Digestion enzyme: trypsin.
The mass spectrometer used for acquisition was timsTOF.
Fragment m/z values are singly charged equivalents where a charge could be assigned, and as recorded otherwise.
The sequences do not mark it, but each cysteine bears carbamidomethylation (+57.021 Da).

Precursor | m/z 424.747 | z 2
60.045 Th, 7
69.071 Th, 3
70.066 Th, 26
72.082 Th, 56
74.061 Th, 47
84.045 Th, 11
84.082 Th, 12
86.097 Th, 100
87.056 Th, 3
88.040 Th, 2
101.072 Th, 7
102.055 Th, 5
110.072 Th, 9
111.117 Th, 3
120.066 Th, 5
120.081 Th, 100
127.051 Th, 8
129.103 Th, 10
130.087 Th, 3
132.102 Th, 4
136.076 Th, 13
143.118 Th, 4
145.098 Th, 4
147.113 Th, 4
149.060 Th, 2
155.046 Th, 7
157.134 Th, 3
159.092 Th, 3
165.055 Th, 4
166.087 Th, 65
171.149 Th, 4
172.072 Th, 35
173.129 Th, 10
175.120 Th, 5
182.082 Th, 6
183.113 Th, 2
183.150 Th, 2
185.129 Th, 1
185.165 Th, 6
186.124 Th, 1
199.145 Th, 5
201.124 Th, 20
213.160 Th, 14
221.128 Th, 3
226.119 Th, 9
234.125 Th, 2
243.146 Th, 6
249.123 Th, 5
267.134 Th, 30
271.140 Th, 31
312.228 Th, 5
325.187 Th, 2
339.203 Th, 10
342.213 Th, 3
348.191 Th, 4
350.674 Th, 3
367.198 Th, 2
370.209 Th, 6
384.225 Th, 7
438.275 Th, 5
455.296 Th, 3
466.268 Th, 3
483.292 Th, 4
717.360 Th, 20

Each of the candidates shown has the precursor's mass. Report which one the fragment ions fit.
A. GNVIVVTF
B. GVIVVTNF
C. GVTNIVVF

Candidate A: GNVIVVTF. Matching the b and y ions to the spectrum gives 6 for A, 1 for B and 1 for C.

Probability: 99%
Peak identities: 72.08 imm. V, 74.06 imm. T, 86.10 imm. L/I, 87.06 imm. N, 120.08 imm. F, 155.05 b2-NH3, 166.09 y1, 171.15 internal VV-CO, 172.07 b2, 173.13 internal VT-CO, 183.11 internal VT-H2O, 185.17 internal VI-CO, 199.15 internal VV, 201.12 internal VT, 213.16 internal VI, 243.15 a3, 249.12 y2-H2O, 267.13 y2, 271.14 b3, 312.23 internal VIV, 348.19 y3-H2O, 367.20 b4-NH3, 384.23 b4, 455.30 a5, 466.27 b5-NH3, 483.29 b5